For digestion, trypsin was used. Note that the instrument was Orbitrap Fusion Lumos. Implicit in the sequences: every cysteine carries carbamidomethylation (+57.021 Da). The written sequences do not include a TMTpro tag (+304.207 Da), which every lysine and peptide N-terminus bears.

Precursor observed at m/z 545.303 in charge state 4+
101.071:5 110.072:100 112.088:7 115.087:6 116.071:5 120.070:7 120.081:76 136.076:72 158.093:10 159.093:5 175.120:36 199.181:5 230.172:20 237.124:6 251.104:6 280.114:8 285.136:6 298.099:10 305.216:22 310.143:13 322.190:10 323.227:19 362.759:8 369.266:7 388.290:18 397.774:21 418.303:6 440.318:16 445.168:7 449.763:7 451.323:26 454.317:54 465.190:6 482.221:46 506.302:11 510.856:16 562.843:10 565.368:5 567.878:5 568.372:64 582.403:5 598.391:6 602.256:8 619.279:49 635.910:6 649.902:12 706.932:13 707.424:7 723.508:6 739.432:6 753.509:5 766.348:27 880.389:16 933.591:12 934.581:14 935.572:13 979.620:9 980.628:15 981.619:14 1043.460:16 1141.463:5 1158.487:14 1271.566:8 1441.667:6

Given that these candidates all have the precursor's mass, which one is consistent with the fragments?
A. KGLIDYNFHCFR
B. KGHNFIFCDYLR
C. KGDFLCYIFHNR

A fits best.

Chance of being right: 0.99
Peak labels: 110.072 (immonium H), 112.088 (immonium R-NH3), 120.081 (immonium F), 136.076 (immonium Y), 158.093 (y1-NH3), 175.120 (y1), 285.136 (internal FH), 298.099 (internal HC), 305.216 (intact tag), 310.143 (y4++), 322.190 (y2), 369.266 (b1++), 397.774 (b2++), 445.168 (internal FHC), 454.317 (b3++), 465.190 (y3-NH3), 482.221 (y3), 510.856 (b4++), 568.372 (b5++), 602.256 (y4-NH3), 619.279 (y4), 649.902 (b6++), 706.932 (b7++), 766.348 (y5), 880.389 (y6), 1043.460 (y7), 1141.463 (y8-NH3), 1158.487 (y8), 1271.566 (y9), 1441.667 (y11)